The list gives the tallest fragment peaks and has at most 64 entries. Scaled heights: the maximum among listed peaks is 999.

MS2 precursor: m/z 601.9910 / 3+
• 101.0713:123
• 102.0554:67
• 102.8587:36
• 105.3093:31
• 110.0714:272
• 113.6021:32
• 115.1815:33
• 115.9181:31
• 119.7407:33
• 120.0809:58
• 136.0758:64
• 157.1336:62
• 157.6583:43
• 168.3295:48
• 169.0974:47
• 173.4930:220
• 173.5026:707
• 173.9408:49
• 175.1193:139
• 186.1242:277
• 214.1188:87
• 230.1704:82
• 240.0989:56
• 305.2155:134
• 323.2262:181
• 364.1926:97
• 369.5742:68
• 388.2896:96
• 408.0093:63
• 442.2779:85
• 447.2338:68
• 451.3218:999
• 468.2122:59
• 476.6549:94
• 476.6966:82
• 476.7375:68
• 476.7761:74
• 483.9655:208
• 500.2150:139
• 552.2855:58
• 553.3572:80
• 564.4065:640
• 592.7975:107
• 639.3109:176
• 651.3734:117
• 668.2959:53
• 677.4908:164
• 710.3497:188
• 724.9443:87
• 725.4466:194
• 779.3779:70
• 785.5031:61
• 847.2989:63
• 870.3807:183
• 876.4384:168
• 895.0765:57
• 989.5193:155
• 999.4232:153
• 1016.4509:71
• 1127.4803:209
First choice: TGTLHEAC(cam)EQLLK(tmtpro)
Probability: 99%
Modifications: carbamidomethylation on C8 and a TMTpro tag on K13
Chemical formula: C71[13C]7H131N19[15N]2O25S
Precursor error: -0.5 ppm
Bond coverage: 7 of 12
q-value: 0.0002
Taxon: Mus musculus
Measured neutral mass: 1802.951 Da
Order taken from the database: T1-E6
Explained peaks: y1 (451.3218), y2 (564.4065), y3 (677.4908), b6 (639.3109), b7 (710.3497), b8 (870.3807), b9 (999.4232), b9^2 (500.2150), b10 (1127.4803), imm Q (101.0713), imm E (102.0554), imm H (110.0714), whole tag (305.2155)

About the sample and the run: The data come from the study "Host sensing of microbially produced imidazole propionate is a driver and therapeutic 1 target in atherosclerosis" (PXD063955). The sample was obtained from Mus musculus. Proteolysis: trypsin. MS instrument: Orbitrap Fusion | fragmentation: HCD.